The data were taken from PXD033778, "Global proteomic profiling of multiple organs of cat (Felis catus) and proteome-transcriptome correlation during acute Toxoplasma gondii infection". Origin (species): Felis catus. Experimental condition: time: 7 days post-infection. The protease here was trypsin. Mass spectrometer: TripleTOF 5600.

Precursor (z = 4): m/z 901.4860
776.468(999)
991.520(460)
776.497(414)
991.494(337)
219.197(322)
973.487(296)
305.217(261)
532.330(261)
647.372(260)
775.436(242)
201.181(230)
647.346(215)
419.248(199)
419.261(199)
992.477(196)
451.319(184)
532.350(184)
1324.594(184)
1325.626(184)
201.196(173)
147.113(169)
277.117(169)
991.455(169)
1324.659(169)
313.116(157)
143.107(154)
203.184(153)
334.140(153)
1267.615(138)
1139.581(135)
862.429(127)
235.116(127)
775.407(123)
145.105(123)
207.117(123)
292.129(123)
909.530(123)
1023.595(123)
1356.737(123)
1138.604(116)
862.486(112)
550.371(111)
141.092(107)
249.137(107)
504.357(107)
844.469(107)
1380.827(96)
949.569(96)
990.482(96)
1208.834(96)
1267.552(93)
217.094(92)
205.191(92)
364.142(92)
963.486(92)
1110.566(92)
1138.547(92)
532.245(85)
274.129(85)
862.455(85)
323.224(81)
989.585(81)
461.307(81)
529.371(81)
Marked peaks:
292.129  int. GFS
334.140  int. FEG
419.261  b1
451.319  y1
532.330  b2
647.372  b3
775.436  b4
776.468  y4
862.455  b5
949.569  y11++
973.487  b6-H2O
991.494  b6
1138.547  b7
1267.615  b8
Rank 1: [+304.2054]-NIDQSEFEGFSFVNSEFLK[+304.2054]PEVK[+304.2054], secure, 99%
Mods: an iTRAQ 8-plex tag on the N-terminus, an iTRAQ 8-plex tag on K19 and an iTRAQ 8-plex tag on K23
Chemical formula: C144[13C]21H252N37[15N]3O49
Calculated mass: 3601.9072 Da
Intensity explained: 32%
Backbone bonds with an ion: 11 of 22
Taxon: Felis catus
Measured neutral mass: 3601.915 Da